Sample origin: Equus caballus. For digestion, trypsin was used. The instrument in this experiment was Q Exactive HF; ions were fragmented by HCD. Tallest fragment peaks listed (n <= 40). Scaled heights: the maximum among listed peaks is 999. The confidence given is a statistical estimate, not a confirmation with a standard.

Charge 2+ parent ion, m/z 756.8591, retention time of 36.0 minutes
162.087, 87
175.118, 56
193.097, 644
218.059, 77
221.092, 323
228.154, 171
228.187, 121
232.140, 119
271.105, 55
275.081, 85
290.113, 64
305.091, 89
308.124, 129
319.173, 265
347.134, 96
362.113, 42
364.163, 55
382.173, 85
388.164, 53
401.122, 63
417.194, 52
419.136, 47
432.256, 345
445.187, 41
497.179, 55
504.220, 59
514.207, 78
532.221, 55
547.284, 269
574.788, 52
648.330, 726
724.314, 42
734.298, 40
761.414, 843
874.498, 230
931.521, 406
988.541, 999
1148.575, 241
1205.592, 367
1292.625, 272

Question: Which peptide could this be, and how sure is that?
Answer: GYSGC(+57.02)GGLLTDLSGR
Probability correct: 99%

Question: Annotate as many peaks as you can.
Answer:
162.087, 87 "unknown"
175.118, 56 "y1"
193.097, 644 "a2"
218.059, 77 "int GC(+57.02)"
221.092, 323 "b2"
228.154, 171 "unknown"
228.187, 121 "unknown"
232.140, 119 "y2"
271.105, 55 "unknown"
275.081, 85 "int GC(+57.02)G"
290.113, 64 "b3-H2O"
305.091, 89 "int SGC(+57.02)"
308.124, 129 "b3"
319.173, 265 "y3"
347.134, 96 "b4-H2O"
362.113, 42 "int SGC(+57.02)G"
364.163, 55 "unknown"
382.173, 85 "unknown"
388.164, 53 "int C(+57.02)GGL"
401.122, 63 "unknown"
417.194, 52 "unknown"
419.136, 47 "unknown"
432.256, 345 "y4"
445.187, 41 "unknown"
497.179, 55 "unknown"
504.220, 59 "unknown"
514.207, 78 "unknown"
532.221, 55 "unknown"
547.284, 269 "y5"
574.788, 52 "y11^2"
648.330, 726 "y6"
724.314, 42 "unknown"
734.298, 40 "b8-H2O"
761.414, 843 "y7"
874.498, 230 "y8"
931.521, 406 "y9"
988.541, 999 "y10"
1148.575, 241 "y11"
1205.592, 367 "y12"
1292.625, 272 "y13"

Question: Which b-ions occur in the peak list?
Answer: b2 and b3.

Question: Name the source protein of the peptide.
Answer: CUB domain-containing protein (F6YF43), residues 26 to 40 (shared; other genes: 1).

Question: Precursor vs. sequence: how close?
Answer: The m/z calculates to 756.8592, so the error is -0.1 ppm.

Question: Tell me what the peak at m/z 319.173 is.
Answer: Ion y3 is the peak at m/z 319.173: the last 3 residues (SGR), charge 1+.